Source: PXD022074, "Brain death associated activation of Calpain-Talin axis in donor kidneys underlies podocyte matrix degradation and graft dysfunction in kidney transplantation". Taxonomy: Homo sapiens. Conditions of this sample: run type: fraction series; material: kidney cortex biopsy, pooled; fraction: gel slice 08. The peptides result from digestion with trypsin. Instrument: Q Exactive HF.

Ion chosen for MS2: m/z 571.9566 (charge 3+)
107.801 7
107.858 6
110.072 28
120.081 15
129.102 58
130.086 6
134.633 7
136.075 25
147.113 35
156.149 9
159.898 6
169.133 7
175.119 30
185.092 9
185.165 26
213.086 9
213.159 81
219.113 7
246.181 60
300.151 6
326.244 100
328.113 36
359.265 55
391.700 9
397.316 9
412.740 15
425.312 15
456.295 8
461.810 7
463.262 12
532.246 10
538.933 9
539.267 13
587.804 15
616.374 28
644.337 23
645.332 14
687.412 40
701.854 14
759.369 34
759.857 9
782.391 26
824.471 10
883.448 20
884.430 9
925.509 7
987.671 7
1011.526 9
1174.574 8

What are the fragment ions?
175.119	y1
532.246	y4
645.332	y5
782.391	y6
391.700	y6²⁺
883.448	y7
1011.526	y8
1174.574	y9
587.804	y9²⁺
644.337	y10²⁺
701.854	y11²⁺
759.369	y12²⁺
538.933	y13³⁺
169.133	a2
328.113	PDD internal
110.072	imm H
136.075	imm Y
539.267	y13³⁺ M+1

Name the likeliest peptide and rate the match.
VPDDIYKTHLENNR (confidence 0.99)